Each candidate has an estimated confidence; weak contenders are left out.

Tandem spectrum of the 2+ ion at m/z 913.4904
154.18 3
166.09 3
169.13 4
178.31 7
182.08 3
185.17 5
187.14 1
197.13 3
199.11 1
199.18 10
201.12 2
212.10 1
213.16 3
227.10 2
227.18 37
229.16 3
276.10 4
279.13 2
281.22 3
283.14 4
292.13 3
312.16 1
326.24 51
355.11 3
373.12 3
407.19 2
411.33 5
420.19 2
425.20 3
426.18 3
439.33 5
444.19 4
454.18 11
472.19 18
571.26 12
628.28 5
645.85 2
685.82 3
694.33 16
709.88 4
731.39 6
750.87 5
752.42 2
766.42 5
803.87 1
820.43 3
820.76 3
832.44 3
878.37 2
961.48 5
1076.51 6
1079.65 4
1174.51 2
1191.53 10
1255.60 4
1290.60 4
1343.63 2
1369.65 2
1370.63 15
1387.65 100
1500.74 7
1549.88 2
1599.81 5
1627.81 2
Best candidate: IIVIPVDDETPRMTIN (0.99)
Modified residues: none
Chemical formula: C80H136N20O26S
Calculated monoisotopic mass: 1824.9655 Da
Error: +0.4 ppm
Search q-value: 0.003
Cleavage: one end was not made by the enzyme
Fragment assignments:
- int(PV-28), 169.13
- int(IV-28), 185.17
- int(PV), 197.13
- int(TP), 199.11
- a2, 199.18
- int(IV), 213.16
- b2, 227.18
- int(PVD), 312.16
- b3, 326.24
- a4, 411.33
- b4, 439.33
- y12-17^2, 685.82
- y12^2, 694.33
- y6, 731.39
- y13^2, 750.87
- y7, 832.44
- y8, 961.48
- y9, 1076.51
- y10-17, 1174.51
- y10, 1191.53
- y11, 1290.60
- y12-18, 1369.65
- y12-17, 1370.63
- y12, 1387.65
- y13, 1500.74
- y14, 1599.81

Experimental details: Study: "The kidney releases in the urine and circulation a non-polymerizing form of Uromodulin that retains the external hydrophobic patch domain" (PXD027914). The sample was sourced from Homo sapiens. Recorded for this sample: method: Orbitrap Fusion Lumos, chymotrypsin digest, EThcD. The proteins were cleaved with chymotrypsin. Note that fragmentation was by HCD.